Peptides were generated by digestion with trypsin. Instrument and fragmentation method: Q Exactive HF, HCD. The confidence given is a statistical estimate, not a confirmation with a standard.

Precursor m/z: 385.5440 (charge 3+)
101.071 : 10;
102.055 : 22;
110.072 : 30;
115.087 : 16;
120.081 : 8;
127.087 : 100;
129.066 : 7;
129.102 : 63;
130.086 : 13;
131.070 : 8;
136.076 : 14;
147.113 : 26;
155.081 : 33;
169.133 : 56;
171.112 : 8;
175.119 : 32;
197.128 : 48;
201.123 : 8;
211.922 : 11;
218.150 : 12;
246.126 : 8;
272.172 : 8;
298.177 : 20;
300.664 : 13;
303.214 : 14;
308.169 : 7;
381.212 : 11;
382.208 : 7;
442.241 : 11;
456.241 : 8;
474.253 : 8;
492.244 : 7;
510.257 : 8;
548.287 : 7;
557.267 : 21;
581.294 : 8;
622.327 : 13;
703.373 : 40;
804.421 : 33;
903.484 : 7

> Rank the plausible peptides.
GPPVTPSSEKR
Match confidence: 99%
Competing matches: none in contention

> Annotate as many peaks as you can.
175.119,y1
303.214,y2
703.373,y6
804.421,y7
903.484,y8
155.081,b2
127.087,a2
298.177,PVT internal
102.055,immonium E

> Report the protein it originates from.
CLIP-associating protein 1 (Clasp1, Q80TV8), residues 704 to 714.

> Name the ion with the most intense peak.
The peak at m/z 127.087 comes from a2, that is, the first 2 residues (GP), charge 1+, minus CO.